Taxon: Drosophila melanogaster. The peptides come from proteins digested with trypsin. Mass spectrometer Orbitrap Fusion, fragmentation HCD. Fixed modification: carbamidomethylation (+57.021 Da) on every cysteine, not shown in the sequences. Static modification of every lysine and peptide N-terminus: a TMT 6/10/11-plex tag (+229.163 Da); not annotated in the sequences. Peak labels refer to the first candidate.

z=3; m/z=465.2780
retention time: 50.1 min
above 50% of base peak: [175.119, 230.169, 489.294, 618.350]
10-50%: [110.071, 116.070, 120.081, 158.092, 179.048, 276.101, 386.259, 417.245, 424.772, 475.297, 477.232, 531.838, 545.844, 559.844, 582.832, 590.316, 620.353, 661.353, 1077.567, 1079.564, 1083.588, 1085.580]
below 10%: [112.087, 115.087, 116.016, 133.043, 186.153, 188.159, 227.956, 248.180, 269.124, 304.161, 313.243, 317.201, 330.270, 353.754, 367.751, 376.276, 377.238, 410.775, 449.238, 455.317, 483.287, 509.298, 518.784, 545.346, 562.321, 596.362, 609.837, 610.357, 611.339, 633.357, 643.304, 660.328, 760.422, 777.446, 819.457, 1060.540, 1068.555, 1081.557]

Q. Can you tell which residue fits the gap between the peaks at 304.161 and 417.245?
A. The observed gap, 113.084, agrees with the residue mass of leucine or isoleucine (L/I), 113.084.

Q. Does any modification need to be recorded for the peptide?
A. No, none.

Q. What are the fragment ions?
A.
ion	m/z
y(1) +R	175.119
y(2) +E	304.161
y(3) +L	417.245
y(5) +NE	660.328
y(6)++ +K	509.298
b(1) +F	377.238
b(2)++ +K	367.751
b(3)++ +N	424.772
b(4)++ +E	489.294
b(6)++ +LE	610.357
y(1)-NH3	158.092
y(5)-NH3	643.304
imm R-NH3	112.087
imm F	120.081
tag ion	230.169

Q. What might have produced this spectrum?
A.
  FKNELER | 99%

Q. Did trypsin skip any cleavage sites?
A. Missed cleavage count: 1; located after K2.